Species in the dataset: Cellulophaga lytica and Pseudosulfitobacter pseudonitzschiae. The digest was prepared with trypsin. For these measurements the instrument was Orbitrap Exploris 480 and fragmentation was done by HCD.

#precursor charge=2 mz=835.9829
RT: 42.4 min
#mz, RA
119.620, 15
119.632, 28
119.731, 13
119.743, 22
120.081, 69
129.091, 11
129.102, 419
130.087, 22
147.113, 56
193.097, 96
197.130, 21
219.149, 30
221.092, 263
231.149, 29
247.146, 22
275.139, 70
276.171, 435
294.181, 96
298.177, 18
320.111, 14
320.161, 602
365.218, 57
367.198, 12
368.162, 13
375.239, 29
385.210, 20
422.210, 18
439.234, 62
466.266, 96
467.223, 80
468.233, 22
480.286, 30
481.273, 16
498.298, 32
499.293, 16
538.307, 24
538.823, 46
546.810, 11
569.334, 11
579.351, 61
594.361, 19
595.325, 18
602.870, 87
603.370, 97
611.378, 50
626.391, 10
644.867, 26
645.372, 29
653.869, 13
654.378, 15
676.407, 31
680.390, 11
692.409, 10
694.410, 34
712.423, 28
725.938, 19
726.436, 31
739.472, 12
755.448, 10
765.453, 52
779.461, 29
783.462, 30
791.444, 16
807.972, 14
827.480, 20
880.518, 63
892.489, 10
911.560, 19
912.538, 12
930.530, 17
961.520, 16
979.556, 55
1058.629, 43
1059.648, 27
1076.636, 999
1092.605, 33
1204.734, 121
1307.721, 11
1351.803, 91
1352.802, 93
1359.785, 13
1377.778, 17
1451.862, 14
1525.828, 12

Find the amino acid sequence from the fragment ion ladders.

For the precursor at m/z 835.9829 in charge state 2+, the neutral mass is 1669.951 Da.

y ladder, starting at 19.018 for water plus a proton, read from the C-terminus:
y1 147.113: +128.095 = K
y2 294.181: +147.068 = F
y3 365.218: +71.037 = A
y4 466.266: +101.048 = T
y5 579.351: +113.085 = L/I
y7 779.461: +200.110 = a gap (could be L/I + S, or T + V, in either order)
y8 880.518: +101.057 = T
y10 1076.636: +196.118 = a gap (could be P + V, in either order)
y11 1204.734: +128.098 = K
y12 1351.803: +147.069 = F
Between the last y ion and the whole peptide (MH+): 319.16 = a gap (could be R + Y, in either order)

b-ion ladder, read starting at the N-terminus, from a single proton (1.007):
b2 221.092: +220.085 = a gap (could be G + Y, in either order)
b3 320.161: +99.069 = V
b4 467.223: +147.062 = F
b5 595.325: +128.102 = K
b7 791.444: +196.119 = a gap (could be P + V, in either order)
b8 892.489: +101.045 = T
b10 1092.605: +200.116 = a gap (could be L/I + S, or T + V, in either order)
b ion 1377.778: +285.173 = a gap, left open
From the last b ion to the whole peptide (MH+ - H2O): 275.17 = a gap (could be F + K, in either order)

Result: [220.085]VFK[196.119]T[200.116]LTAFK, incomplete where a mass is shown. L stands for leucine or isoleucine, which have the same mass.

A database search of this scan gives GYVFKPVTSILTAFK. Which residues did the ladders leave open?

220.085 = GY (calculated 220.085)
196.119 = PV (calculated 196.121)
200.116 = SI (calculated 200.116)
The whole peptide comes to 1669.944 Da, against 1669.951 measured.

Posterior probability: 0.99
Ion assignments:
147.113 y1
294.181 y2
365.218 y3
466.266 y4
579.351 y5
779.461 y7
880.518 y8
1076.636 y10
538.823 y10++
1204.734 y11
602.870 y11++
1351.803 y12
676.407 y12++
725.938 y13++
221.092 b2
320.161 b3
467.223 b4
595.325 b5
791.444 b7
892.489 b8
1092.605 b10
546.810 b10++
653.869 b12++
1377.778 b13
129.102 y1-H2O
130.087 y1-NH3
276.171 y2-H2O
1058.629 y10-H2O
594.361 y11-NH3++
961.520 b9-H2O
644.867 b12-H2O++
1359.785 b13-H2O
680.390 b13-H2O++
193.097 a2
439.234 a4
197.130 int PV
219.149 int VF-CO
247.146 int VF
298.177 int PVT
375.239 int VFK
385.210 int PVTS
611.378 int PVTSIL
120.081 immonium F
603.370 y11++ 13C
645.372 b12-H2O++ 13C
726.436 y13++ 13C
1352.802 y12 13C